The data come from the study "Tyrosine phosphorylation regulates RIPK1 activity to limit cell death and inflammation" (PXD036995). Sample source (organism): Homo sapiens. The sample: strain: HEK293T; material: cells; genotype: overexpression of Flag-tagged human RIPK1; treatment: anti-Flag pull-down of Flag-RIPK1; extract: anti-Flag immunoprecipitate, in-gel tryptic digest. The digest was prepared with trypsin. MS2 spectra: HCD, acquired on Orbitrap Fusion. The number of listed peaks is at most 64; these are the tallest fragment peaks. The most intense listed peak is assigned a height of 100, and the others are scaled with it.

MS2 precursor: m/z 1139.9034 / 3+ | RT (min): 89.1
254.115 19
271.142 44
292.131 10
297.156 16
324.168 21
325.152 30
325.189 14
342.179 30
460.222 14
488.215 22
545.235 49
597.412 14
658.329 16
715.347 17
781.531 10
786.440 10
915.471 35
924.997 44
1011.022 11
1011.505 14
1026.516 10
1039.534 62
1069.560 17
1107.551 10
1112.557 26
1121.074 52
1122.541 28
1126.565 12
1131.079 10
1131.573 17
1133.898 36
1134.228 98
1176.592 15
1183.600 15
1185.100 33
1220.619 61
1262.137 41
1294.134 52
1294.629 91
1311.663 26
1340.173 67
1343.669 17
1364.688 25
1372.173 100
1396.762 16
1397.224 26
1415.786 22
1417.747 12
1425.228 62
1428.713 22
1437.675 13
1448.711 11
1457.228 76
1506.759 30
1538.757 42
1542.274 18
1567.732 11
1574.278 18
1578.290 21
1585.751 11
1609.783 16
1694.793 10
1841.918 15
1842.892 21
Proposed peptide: QAAAYGLGVM(ox)AQYGGDNYRPFC(cam)TEALPLLVR [99%]
Modified residues: oxidation on M10 and carbamidomethylation on C22; Chemical formula: C152H233N41O45S2; Mass error: +7.0 ppm; Share of listed intensity explained: 79%; Cleavages seen: 18 of 30; From protein: Importin-5 (IPO5, O00410); Organism: Homo sapiens; Observed mass: 3416.688 Da; Order not shown by the fragments: Q1-A2, G15-D16, N17-Y18, P20-E24, A25-L26, P27-R31
Ion assignments:
254.115 19 b3-NH3
271.142 44 b3
292.131 10 internal QY
297.156 16 ?
324.168 21 b4-H2O
325.152 30 b4-NH3
325.189 14 ?
342.179 30 b4
460.222 14 ?
488.215 22 b5-NH3
545.235 49 b6-NH3
597.412 14 y5
658.329 16 b7-NH3
715.347 17 b8-NH3
781.531 10 y7
786.440 10 y13²⁺
915.471 35 ?
924.997 44 y15²⁺
1011.022 11 y17²⁺
1011.505 14 ?
1026.516 10 ?
1039.534 62 y18²⁺
1069.560 17 ?
1107.551 10 ?
1112.557 26 y19-NH3²⁺
1121.074 52 y19²⁺
1122.541 28 ?
1126.565 12 ?
1131.079 10 ?
1131.573 17 ?
1133.898 36 parent-H2O³⁺
1134.228 98 parent-NH3³⁺
1176.592 15 y20-NH3²⁺
1183.600 15 ?
1185.100 33 y20²⁺
1220.619 61 y21²⁺
1262.137 41 y22-CH4SO²⁺
1294.134 52 y22²⁺
1294.629 91 y22²⁺ 13C
1311.663 26 y23-CH4SO²⁺
1340.173 67 y24-CH4SO²⁺
1343.669 17 y23²⁺
1364.688 25 ?
1372.173 100 y24²⁺
1396.762 16 ?
1397.224 26 ?
1415.786 22 y12
1417.747 12 ?
1425.228 62 y26-CH4SO²⁺
1428.713 22 y25²⁺
1437.675 13 b15-NH3
1448.711 11 y26-NH3²⁺
1457.228 76 y26²⁺
1506.759 30 y27-CH4SO²⁺
1538.757 42 y27²⁺
1542.274 18 y28-CH4SO²⁺
1567.732 11 ?
1574.278 18 y28²⁺
1578.290 21 ?
1585.751 11 ?
1609.783 16 y29²⁺
1694.793 10 ?
1841.918 15 ?
1842.892 21 ?